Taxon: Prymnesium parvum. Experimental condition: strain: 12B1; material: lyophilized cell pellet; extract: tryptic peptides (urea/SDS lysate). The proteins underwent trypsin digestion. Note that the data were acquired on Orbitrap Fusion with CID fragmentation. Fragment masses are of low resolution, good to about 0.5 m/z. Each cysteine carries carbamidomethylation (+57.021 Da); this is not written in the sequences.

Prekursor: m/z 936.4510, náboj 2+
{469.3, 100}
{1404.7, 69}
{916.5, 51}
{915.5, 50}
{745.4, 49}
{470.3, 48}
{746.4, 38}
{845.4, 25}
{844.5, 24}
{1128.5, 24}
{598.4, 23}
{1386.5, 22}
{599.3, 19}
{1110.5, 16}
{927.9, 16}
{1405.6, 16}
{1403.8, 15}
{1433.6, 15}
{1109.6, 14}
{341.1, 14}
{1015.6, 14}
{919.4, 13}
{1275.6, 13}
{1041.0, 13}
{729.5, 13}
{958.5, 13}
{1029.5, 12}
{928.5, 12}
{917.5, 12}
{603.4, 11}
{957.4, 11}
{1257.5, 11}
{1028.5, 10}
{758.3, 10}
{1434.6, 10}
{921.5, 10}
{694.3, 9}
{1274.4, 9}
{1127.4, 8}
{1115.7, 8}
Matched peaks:
y4	469.3
y5	598.4
y6	745.4
y7	844.5
y8	915.5
y10	1115.7
b8	957.4
b9	1028.5
b10	1127.4
b10-H2O	1109.6
Rank 1: YYLSDDTVAVFEPPQK
Confidence: 90%
Molecular formula: C87H126N18O28 | Calculated monoisotopic mass: 1870.8989 Da | Precursor mass error: -6.1 ppm | Intensity explained: 34% | Bonds covered: 6 of 15 | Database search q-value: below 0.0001 | Protein's organism: Prymnesium parvum | Precursor neutral mass: 1870.887 Da